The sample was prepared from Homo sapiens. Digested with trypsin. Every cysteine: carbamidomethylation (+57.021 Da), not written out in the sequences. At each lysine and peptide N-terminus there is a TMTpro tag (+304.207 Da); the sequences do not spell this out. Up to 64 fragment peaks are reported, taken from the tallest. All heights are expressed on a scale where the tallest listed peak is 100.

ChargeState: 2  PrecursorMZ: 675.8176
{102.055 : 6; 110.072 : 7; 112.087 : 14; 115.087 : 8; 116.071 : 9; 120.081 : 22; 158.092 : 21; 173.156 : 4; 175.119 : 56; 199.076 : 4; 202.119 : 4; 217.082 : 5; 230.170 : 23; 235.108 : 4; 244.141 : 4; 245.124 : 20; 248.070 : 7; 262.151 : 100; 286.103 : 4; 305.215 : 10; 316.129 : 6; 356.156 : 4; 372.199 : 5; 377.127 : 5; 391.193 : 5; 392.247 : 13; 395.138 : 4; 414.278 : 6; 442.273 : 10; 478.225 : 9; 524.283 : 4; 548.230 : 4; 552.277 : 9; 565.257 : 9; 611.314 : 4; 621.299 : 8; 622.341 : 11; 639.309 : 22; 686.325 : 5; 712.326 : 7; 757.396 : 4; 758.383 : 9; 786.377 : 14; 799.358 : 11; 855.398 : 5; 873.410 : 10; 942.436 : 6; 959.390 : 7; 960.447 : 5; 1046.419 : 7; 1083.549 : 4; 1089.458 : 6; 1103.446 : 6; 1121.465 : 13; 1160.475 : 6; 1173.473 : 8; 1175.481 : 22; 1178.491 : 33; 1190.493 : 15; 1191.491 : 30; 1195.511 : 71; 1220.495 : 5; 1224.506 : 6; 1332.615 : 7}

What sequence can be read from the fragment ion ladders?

At charge 2+, a precursor m/z of 675.8176 gives a neutral mass of 1349.621 Da.

The y series is read from the C-terminus and starts from water plus a proton (19.018):
y1 175.119: +156.101 = R
y2 262.151: +87.032 = S
y3 391.193: +129.042 = E
y4 478.225: +87.032 = S
y5 565.257: +87.032 = S
y6 712.326: +147.069 = F
y7 799.358: +87.032 = S
y8 959.390: +160.032 = C(+57.02)
Subtracting the last y ion from MH+: 391.24 = S with the terminal +304.21

Here is the b series, read from the N-terminus and starting from a proton (1.007):
b1 392.247: +391.240 = S with the terminal +304.21
b2 552.277: +160.030 = C(+57.02)
b3 639.309: +87.032 = S
b4 786.377: +147.068 = F
b5 873.410: +87.033 = S
b6 960.447: +87.037 = S
MH+ minus water minus the last b ion: 372.17 = a gap consistent with W + W

Peptide: SCSFSSESR | calculated mass: 1349.621 Da.

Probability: 0.99
Peak labels: 102.055 E immonium, 112.087 R-NH3 immonium, 120.081 F immonium, 158.092 y1-NH3+, 175.119 y1+, 217.082 internal SE, 235.108 internal SF, 244.141 y2-H2O+, 245.124 y2-NH3+, 248.070 internal CS, 262.151 y2+, 305.215 cleaved tag, 377.127 internal CSF-H2O, 391.193 y3+, 392.247 b1+, 395.138 internal CSF, 478.225 y4+, 524.283 a2+, 548.230 y5-NH3+, 552.277 b2+, 565.257 y5+, 611.314 a3+, 621.299 b3-H2O+, 639.309 b3+, 712.326 y6+, 758.383 a4+, 786.377 b4+, 799.358 y7+, 855.398 b5-H2O+, 873.410 b5+, 942.436 b6-H2O+, 959.390 y8+, 960.447 b6+